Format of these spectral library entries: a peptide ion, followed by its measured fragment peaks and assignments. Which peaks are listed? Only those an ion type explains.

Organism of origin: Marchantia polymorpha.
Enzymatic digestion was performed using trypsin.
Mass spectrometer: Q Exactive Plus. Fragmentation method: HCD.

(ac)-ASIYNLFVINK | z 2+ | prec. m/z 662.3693
114.05 78 b(1)
120.08 135 immonium F
129.10 217 y(1)-H2O
130.09 85 y(1)-NH3
136.08 268 immonium Y
147.11 205 y(1)
173.13 496 int(SI-CO)
183.08 171 b(2)-H2O
200.14 38 int(NL-CO)
201.09 334 b(2)
201.12 132 int(SI)
228.13 123 int(NL)
243.14 53 y(2)-H2O
244.13 142 y(2)-NH3
247.14 70 int(FV)
249.16 69 int(IY-CO)
261.15 769 y(2)
277.15 55 int(IY)
278.11 223 int(YN)
286.17 352 a(3)
296.16 834 b(3)-H2O
314.17 769 b(3)
357.21 56 y(3)-NH3
360.22 104 int(LFV)
364.18 41 int(SIY)
374.24 621 y(3)
375.20 158 int(NLF)
391.19 290 int(IYN)
473.31 417 y(4)
477.23 216 b(4)
538.26 88 int(YNLF)
591.27 116 b(5)
620.38 465 y(5)
686.35 39 b(6)-H2O
704.36 365 b(6)
733.46 219 y(6)
830.46 69 y(7)-NH3
847.50 467 y(7)
851.42 40 b(7)
1010.56 999 y(8)
Match probability: 0.99

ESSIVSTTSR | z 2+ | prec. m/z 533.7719
102.06 64 a(1)
173.13 132 int(SI-CO)
175.12 173 y(1)
189.09 116 a(2)
199.07 148 b(2)-H2O
201.12 62 int(SI)
217.08 89 b(2)
262.15 47 y(2)
286.10 222 b(3)-H2O
304.11 102 b(3)
363.20 67 y(3)
389.20 42 int(VSTT)
399.19 208 b(4)-H2O
464.24 144 y(4)
551.28 999 y(5)
632.33 40 y(6)-H2O
650.34 955 y(6)
763.43 149 y(7)
850.46 218 y(8)
Match probability: 0.99

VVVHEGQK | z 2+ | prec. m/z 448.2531
102.06 29 immonium E
110.07 117 immonium H
129.10 336 y(1)-H2O
130.09 118 y(1)-NH3
147.11 201 y(1)
171.15 999 a(2)
199.14 559 b(2)
209.14 31 int(VH-CO)
237.13 91 int(VH)
249.10 18 int(HE-H2O)
257.16 22 y(2)-H2O
267.11 55 int(HE)
298.21 22 b(3)
299.65 254 y(5)++
332.19 124 y(3)
336.20 23 int(VVH)
349.18 360 y(6)++
366.18 83 int(VHE)
398.72 203 y(7)++
407.28 24 a(4)
423.20 21 int(VHEG)
435.27 35 b(4)
439.74 25 parent-NH3++
443.22 57 y(4)-H2O
452.19 50 int(HEGQ)
461.23 246 y(4)
465.25 24 int(VVHE)
564.31 48 b(5)
580.28 39 y(5)-H2O
581.27 29 y(5)-NH3
598.29 458 y(5)
621.33 22 b(6)
679.35 52 y(6)-H2O
680.34 43 y(6)-NH3
697.36 807 y(6)
749.39 27 b(7)
796.43 167 y(7)
Match probability: 0.99

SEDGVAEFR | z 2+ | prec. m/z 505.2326
102.06 208 immonium E
120.08 208 immonium F
175.12 337 y(1)
189.09 865 a(2)
217.08 449 b(2)
305.16 75 y(2)-NH3
322.19 308 y(2)
332.11 81 b(3)
389.13 80 b(4)
451.23 99 y(3)
522.27 591 y(4)
621.34 116 y(5)
678.36 494 y(6)
793.38 999 y(7)
Match probability: 0.99